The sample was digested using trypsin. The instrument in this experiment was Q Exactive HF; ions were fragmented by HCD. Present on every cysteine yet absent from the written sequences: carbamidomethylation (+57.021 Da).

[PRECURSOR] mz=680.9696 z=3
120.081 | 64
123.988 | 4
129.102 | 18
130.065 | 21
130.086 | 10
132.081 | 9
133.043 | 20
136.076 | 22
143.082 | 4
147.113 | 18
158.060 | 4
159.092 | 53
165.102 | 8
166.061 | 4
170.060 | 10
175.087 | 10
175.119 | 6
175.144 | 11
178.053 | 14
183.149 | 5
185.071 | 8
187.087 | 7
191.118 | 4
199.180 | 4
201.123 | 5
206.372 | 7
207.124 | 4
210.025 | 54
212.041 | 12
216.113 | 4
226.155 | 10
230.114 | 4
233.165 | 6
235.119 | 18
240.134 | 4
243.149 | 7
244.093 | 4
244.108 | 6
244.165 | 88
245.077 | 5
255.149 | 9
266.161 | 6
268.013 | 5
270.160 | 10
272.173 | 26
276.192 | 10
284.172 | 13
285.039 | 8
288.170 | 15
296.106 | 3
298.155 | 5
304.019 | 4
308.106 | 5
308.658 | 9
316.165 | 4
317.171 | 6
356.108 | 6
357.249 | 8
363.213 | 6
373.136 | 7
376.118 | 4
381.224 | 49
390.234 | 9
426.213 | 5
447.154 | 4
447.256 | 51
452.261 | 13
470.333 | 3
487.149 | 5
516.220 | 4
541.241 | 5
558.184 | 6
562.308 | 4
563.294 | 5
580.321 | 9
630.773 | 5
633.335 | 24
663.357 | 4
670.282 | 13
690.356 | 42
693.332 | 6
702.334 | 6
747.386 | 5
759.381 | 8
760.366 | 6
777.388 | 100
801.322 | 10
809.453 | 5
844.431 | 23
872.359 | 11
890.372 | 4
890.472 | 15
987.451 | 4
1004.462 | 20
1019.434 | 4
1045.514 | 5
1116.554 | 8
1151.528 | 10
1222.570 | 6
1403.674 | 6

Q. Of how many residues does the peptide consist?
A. 16 residues.

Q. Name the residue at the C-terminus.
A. Lysine, symbol K.

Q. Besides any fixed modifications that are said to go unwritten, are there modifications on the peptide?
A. Yes. To report: oxidation on M6.

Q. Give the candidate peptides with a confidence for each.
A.
1) WLQDEM(+15.99)AFCYTQAPHK (0.95)
2) W(+15.99)LQDEMAFCYTQAPHK (0.05)
The site of the modification is ambiguous.

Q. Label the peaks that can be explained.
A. {"imm(F)": 120.081, "y1-H2O": 129.102, "y1-NH3": 130.086, "imm(C(cam))": 133.043, "imm(Y)": 136.076, "y1": 147.113, "imm(W)": 159.092, "y3^2+": 191.118, "y2-H2O": 266.161, "a2": 272.173, "y2": 284.172, "y3-H2O": 363.213, "int(QDE)": 373.136, "y3": 381.224, "y4": 452.261, "y5-NH3": 563.294, "y5": 580.321, "y6-H2O": 663.357, "b6-H2O": 801.322, "y7": 844.431, "b7-H2O": 872.359, "b7": 890.372, "y8": 1004.462, "b8-H2O": 1019.434, "y9": 1151.528, "y10": 1222.570}

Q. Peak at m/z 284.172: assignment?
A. Identity of m/z 284.172: y2 - the last 2 residues (HK), charge 1+.